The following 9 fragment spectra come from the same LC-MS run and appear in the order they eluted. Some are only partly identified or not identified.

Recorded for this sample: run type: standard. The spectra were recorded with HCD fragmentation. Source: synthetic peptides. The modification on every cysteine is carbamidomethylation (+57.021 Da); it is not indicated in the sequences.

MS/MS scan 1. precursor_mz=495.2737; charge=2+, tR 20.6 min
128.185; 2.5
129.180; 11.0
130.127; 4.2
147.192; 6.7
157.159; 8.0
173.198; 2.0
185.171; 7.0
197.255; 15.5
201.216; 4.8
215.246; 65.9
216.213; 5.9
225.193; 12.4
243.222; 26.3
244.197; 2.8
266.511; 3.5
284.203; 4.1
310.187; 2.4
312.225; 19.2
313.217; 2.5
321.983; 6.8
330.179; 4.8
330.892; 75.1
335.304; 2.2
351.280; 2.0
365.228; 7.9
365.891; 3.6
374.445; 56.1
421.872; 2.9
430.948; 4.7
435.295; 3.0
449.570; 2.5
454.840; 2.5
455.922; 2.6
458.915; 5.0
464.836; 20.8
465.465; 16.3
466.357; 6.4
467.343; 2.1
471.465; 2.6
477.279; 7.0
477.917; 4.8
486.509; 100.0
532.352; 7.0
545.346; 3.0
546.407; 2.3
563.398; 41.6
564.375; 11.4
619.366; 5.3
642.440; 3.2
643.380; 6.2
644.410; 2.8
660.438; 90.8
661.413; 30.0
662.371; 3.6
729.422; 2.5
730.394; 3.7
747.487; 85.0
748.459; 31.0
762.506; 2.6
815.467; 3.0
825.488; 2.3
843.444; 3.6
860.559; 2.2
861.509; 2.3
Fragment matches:
* 730.394 = y6-NH3
* 843.444 = b7
* 662.371 = b6-H2O
Candidates: {"ELSPPRYK": "tentative"}

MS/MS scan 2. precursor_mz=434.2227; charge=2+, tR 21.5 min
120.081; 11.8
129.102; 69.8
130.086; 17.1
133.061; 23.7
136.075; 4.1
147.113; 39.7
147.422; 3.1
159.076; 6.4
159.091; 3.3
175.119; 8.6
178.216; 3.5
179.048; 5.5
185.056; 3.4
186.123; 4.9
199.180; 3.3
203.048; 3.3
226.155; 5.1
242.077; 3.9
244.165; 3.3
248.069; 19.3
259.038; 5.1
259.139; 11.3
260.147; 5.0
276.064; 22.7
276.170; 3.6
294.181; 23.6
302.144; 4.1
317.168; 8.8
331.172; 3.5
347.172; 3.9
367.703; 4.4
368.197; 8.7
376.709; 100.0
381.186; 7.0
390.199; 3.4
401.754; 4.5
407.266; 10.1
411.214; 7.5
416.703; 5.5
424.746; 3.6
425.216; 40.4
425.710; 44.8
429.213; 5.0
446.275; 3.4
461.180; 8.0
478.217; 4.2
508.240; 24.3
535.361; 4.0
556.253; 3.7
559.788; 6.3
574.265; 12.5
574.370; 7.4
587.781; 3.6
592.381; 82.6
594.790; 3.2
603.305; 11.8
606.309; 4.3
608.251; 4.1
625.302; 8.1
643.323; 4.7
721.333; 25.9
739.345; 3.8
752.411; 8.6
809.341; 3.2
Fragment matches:
* 376.709 = y6^2
* 592.381 = y5
* 129.102 = y1-H2O
* 425.710 = precursor-NH3^2
* 425.216 = precursor-H2O^2
* 147.113 = y1
* 721.333 = b6
* 294.181 = y2
* 276.064 = b2
* 248.069 = a2
* 130.086 = y1-NH3
* 574.265 = b5
* 120.081 = imm F
* 407.266 = y3
* 368.197 = y6-NH3^2
* 752.411 = y6
* 461.180 = b4
* 186.123 = int. GK
* 535.361 = y4
* 556.253 = b5-H2O
* 276.170 = y2-H2O
* 446.275 = int. GKIF
Candidates: {"DCGKIFK": "firm"}

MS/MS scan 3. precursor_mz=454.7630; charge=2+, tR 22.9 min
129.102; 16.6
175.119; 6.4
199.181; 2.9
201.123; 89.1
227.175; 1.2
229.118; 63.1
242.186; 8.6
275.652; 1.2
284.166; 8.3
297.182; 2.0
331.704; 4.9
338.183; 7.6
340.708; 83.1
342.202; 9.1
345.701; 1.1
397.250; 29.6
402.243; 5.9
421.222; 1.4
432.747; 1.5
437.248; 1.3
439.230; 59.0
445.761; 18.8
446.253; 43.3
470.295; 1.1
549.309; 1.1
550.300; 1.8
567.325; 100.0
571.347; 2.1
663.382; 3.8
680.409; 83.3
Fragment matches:
* 567.325 = y4
* 201.123 = a2
* 680.409 = y5
* 340.708 = y5^2
* 229.118 = b2
* 439.230 = y3
* 446.253 = precursor-NH3^2
* 397.250 = y6^2
* 445.761 = precursor-H2O^2
* 342.202 = b3
* 242.186 = int. IK
* 284.166 = y4^2
* 338.183 = y2
* 175.119 = y1
* 331.704 = y5-H2O^2
* 663.382 = y5-NH3
* 199.181 = int. II-CO
* 571.347 = b5
* 550.300 = y4-NH3
* 421.222 = y3-H2O
* 227.175 = int. II
* 275.652 = y4-NH3^2
* 470.295 = b4
* 549.309 = y4-H2O
Candidates: {"DIIKTYR": "firm"}

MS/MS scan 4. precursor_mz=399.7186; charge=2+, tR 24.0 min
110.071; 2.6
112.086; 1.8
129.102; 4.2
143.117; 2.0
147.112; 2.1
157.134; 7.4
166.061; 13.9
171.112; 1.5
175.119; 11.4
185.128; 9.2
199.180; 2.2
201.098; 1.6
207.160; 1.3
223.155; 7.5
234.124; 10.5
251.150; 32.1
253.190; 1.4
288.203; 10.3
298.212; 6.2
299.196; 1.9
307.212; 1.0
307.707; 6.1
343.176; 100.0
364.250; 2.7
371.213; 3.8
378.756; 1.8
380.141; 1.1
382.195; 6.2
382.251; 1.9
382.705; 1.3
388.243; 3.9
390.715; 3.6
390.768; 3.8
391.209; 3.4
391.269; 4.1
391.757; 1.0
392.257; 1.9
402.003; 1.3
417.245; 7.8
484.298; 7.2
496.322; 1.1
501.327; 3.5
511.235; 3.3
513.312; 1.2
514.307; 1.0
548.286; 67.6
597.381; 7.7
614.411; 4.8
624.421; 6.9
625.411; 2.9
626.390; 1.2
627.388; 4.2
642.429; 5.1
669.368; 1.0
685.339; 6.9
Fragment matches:
* 343.176 = y5^2
* 548.286 = y4
* 251.150 = b2
* 175.119 = y1
* 288.203 = y2
* 417.245 = y3
* 223.155 = a2
* 685.339 = y5
* 390.715 = precursor-H2O^2
* 511.235 = b4
* 110.071 = imm H
* 112.086 = imm R-NH3
Candidates: {"IHMELR": "firm"}

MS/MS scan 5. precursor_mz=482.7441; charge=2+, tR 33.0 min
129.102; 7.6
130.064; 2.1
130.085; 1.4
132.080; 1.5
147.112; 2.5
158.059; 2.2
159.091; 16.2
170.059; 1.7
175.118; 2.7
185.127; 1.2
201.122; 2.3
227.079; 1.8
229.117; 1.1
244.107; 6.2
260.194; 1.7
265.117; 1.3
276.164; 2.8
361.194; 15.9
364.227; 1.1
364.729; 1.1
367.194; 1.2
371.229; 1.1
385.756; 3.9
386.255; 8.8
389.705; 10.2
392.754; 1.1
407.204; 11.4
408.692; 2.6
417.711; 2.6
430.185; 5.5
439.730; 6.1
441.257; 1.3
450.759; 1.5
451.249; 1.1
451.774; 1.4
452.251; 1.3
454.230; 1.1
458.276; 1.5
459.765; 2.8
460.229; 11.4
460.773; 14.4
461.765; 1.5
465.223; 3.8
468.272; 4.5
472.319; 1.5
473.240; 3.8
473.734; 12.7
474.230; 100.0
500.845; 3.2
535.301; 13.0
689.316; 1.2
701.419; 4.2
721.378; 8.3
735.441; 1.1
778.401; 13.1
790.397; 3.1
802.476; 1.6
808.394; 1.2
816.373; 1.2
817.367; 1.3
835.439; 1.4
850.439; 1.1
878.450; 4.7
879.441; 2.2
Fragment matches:
* 474.230 = precursor-NH3^2
* 159.091 = imm W
* 361.194 = y5^2
* 778.401 = y6
* 535.301 = y4
* 473.734 = precursor-H2O^2
* 407.204 = y3
* 389.705 = y6^2
* 721.378 = y5
* 244.107 = b2
* 430.185 = b3
* 276.164 = y2
* 175.118 = y1
* 689.316 = b5
Candidates: {"WGWKMTR": "firm"}

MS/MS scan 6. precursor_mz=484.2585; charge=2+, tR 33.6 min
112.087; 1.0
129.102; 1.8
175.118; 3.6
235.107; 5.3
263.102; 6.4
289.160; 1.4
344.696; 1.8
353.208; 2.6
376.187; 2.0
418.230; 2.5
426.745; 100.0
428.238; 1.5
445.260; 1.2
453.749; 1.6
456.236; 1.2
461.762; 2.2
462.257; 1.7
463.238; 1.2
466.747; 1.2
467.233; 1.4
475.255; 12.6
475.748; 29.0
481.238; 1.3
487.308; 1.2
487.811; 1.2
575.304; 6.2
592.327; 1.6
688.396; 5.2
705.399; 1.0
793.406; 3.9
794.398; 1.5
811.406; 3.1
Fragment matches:
* 426.745 = y6^2
* 475.748 = precursor-NH3^2
* 475.255 = precursor-H2O^2
* 263.102 = b2
* 575.304 = y4-NH3
* 235.107 = a2
* 688.396 = y5-NH3
* 793.406 = b6
* 175.118 = y1
* 353.208 = y5^2
* 418.230 = y6-NH3^2
* 376.187 = b3
* 344.696 = y5-NH3^2
* 592.327 = y4
* 428.238 = y3-NH3
* 289.160 = y2
* 445.260 = y3
* 112.087 = imm R-NH3
Candidates: {"DFLFRNR": "firm"}

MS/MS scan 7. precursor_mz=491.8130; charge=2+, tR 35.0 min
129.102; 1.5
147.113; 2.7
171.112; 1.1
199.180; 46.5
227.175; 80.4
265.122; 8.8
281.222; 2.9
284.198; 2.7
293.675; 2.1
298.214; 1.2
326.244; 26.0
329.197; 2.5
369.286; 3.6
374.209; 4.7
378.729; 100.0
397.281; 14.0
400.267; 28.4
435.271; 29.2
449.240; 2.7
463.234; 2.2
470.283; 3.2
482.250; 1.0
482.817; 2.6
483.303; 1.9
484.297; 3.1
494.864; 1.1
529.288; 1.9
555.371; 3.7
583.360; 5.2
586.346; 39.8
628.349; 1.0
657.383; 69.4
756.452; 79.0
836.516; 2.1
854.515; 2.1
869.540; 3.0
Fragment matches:
* 378.729 = y6^2
* 227.175 = b2
* 756.452 = y6
* 657.383 = y5
* 199.180 = a2
* 586.346 = y4
* 435.271 = y7^2
* 400.267 = y3
* 326.244 = b3
* 397.281 = b4
* 583.360 = b5
* 369.286 = a4
* 869.540 = y7
* 147.113 = y1
* 284.198 = int. LVA
* 329.197 = y5^2
* 836.516 = b7
* 293.675 = y4^2
* 483.303 = precursor-NH3^2
* 129.102 = y1-H2O
* 171.112 = int. VA
Candidates: {"LLVAWPRK": "firm"}

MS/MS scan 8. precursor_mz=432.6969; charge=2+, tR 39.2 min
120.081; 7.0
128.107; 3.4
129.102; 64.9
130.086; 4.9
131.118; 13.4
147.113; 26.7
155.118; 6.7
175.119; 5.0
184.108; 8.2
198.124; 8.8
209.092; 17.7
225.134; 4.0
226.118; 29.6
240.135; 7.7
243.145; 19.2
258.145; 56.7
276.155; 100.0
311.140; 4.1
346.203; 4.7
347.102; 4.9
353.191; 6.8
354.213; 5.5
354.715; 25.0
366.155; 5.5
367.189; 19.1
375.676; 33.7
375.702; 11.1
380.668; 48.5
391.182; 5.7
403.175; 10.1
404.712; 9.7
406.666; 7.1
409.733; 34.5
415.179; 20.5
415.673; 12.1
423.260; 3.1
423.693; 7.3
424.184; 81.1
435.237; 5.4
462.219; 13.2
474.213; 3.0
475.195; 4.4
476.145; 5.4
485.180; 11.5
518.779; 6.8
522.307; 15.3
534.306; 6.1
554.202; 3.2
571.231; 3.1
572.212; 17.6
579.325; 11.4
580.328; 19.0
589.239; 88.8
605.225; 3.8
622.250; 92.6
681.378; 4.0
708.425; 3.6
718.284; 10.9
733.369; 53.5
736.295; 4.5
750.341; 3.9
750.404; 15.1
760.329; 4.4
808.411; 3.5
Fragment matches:
* 276.155 = y2
* 622.250 = y5
* 589.239 = b5
* 424.184 = precursor-NH3^2
* 129.102 = y1-H2O
* 258.145 = y2-H2O
* 375.676 = y6^2
* 226.118 = b2-NH3
* 147.113 = y1
* 243.145 = b2
* 572.212 = b5-NH3
* 462.219 = y4
* 718.284 = b6
* 403.175 = b3
* 423.693 = precursor-H2O^2
* 391.182 = y3
* 476.145 = int. CADE
* 130.086 = y1-NH3
* 347.102 = int. CAD
* 475.195 = int. KCAD
* 225.134 = b2-H2O
* 750.341 = y6
* 605.225 = y5-NH3
* 571.231 = b5-H2O
* 474.213 = b4
Candidates: {"NKCADEK": "firm"}

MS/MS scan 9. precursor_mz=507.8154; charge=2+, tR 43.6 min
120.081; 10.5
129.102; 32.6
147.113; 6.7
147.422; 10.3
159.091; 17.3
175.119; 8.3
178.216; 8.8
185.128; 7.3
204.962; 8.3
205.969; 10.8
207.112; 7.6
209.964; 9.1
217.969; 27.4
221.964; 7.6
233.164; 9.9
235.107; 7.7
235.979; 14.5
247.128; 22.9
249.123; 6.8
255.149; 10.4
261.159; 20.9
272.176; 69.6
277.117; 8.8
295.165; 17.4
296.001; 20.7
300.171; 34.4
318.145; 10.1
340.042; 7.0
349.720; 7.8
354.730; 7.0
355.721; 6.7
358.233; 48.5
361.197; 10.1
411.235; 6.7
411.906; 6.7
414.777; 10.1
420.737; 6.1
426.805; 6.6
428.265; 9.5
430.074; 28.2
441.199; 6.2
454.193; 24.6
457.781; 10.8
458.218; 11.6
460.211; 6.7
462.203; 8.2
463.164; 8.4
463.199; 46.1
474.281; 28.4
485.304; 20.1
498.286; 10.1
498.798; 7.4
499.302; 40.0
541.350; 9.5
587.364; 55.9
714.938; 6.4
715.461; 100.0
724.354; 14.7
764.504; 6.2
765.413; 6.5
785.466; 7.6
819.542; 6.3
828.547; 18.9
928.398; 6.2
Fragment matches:
* 715.461 = y5
* 272.176 = a2
* 587.364 = y4
* 358.233 = y5^2
* 499.302 = precursor-NH3^2
* 300.171 = b2
* 474.281 = y3
* 828.547 = y6
* 159.091 = imm W
* 414.777 = y6^2
* 361.197 = y2
* 428.265 = b3
* 541.350 = b4
* 175.119 = y1
* 349.720 = y5-NH3^2
* 411.235 = b3-NH3
Candidates: {"WLKIIWR": "firm"}